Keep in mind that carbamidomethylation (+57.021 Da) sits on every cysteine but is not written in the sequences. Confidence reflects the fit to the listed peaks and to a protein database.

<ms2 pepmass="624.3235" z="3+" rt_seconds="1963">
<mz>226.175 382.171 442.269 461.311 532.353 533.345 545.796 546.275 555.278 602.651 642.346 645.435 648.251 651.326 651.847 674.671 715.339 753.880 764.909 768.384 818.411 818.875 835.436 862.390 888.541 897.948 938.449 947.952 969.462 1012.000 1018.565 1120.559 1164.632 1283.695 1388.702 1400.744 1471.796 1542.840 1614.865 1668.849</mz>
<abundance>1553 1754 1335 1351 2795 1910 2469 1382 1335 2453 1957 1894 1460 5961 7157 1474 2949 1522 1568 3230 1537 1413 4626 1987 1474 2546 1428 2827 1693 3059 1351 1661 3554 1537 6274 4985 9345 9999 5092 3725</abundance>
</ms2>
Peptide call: EAGAAAVHFEDQLASVKK
Confidence in the match: highly likely, 90%
Mods: none
Formula: C82H131N23O27
Monoisotopic mass: 1869.9585 Da
Bonds covered: 7 of 17
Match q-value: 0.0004
Neutral mass: 1869.949 Da
Peptide ends: one end was not made by the enzyme
Order taken from the database: E1-A4, V7-H8, F9-Q12, S15-K18
Fragment ions: 382.17 -> b5-H2O, 461.31 -> y4, 532.35 -> y5, 642.35 -> y11-H2O^2, 645.44 -> y6, 1164.63 -> y10, 1283.70 -> y11-H2O, 1400.74 -> y12, 1471.80 -> y13, 1542.84 -> y14

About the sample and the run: The study's record names Saccharomyces cerevisiae and Escherichia coli str. K-12 substr. W3110. The study develops a workflow to enrich newly synthesised proteins labelled by BONCAT (azidohomoalanine) using click chemistry and streptavidin affinity capture for metaproteomics. It was tested on a mixture of AHA-labelled E. coli shifted from glucose to lactose and unlabelled yeast. It was then applied to a laboratory biogas reactor community shifted from glucose to ethanol. Sample details: extract: newly synthesised protein eluate (amino acid-blocked streptavidin beads). Proteolysis: trypsin. MS/MS acquired on Bruker Daltonics timsTOF series.